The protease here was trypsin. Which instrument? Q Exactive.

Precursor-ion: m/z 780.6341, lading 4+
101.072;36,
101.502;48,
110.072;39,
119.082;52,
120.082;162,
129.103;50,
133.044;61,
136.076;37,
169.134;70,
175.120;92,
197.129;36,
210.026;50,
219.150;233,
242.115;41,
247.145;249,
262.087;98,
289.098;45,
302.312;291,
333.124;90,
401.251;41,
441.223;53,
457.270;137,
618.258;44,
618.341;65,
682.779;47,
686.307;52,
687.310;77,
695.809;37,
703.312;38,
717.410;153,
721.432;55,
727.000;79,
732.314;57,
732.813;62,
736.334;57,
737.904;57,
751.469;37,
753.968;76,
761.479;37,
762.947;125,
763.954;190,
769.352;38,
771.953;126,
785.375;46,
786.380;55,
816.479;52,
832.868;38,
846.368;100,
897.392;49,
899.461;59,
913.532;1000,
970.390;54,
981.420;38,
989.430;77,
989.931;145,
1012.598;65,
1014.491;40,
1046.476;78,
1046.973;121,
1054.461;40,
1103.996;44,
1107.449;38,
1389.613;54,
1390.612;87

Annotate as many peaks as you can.
- 101.072: imm. Q
- 110.072: imm. H
- 133.044: imm. C(cam)
- 169.134: int(VP-CO)
- 175.120: y1
- 197.129: int(VP)
- 262.087: b2
- 289.098: int(C[+57.0215]Q)
- 333.124: b3
- 457.270: y8^2
- 618.258: b11^2
- 618.341: y5
- 682.779: b12^2
- 703.312: b18^3
- 717.410: y6
- 732.314: b13^2
- 732.813: b13^2 M+1
- 736.334: b19^3
- 816.479: y7
- 846.368: b15^2
- 913.532: y8
- 970.390: b9
- 981.420: b17-H2O^2
- 1012.598: y9
- 1054.461: b18^2
- 1103.996: b19^2
- 1107.449: b10

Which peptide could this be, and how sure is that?
TC[+57.0215]AWHAGADHQEVLDKC[+57.0215]QVPVVC[+57.0215]ALVR (99%)

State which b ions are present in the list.
b2, b3, b9, b10, b11, b12, b13, b15, b18 and b19.

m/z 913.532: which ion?
mz=913.532; ion=y8; description=the last 8 residues (PVVCALVR), charge 1+

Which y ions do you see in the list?
y1, y5, y6, y7, y8 and y9.